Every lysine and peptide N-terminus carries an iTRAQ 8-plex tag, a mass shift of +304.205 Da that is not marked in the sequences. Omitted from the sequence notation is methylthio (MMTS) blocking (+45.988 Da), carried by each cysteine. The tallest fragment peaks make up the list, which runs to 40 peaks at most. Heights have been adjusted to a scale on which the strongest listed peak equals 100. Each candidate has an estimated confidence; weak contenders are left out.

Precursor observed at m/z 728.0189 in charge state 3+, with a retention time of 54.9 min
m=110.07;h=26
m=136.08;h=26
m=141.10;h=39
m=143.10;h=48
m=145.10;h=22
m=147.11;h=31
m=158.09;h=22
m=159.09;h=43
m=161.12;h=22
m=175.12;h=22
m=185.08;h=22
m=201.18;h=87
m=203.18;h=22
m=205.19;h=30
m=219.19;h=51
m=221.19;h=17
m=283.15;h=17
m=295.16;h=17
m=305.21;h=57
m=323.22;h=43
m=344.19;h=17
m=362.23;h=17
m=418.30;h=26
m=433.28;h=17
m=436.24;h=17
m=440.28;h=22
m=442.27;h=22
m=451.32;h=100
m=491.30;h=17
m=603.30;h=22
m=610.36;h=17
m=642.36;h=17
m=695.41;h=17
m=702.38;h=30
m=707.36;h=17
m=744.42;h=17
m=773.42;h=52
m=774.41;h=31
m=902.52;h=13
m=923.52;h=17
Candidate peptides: {"HSMNPFCEIAVEEAVR": "90%"}
Modifications: only the fixed ones
Chemical formula: C86[13C]7H148N25[15N]O28S3
Precursor mass error: +1.1 ppm
Share of listed intensity explained: 18%
Backbone bonds with an ion: 4 of 15
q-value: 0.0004
Neutral mass: 2181.035 Da
Residues whose order the peaks leave open: S2-I9, V11-V15
Labelled peaks: 175.12 is y1 +R, 702.38 is y6, 773.42 is y7 +A, 442.27 is b1 +H, 110.07 is immonium H, 305.21 is tag ion

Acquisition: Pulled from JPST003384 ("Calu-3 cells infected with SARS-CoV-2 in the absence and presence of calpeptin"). Organism: Homo sapiens. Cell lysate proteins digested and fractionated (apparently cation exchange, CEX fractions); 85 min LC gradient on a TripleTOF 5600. The proteins were cleaved with trypsin. Instrument = TripleTOF 5600.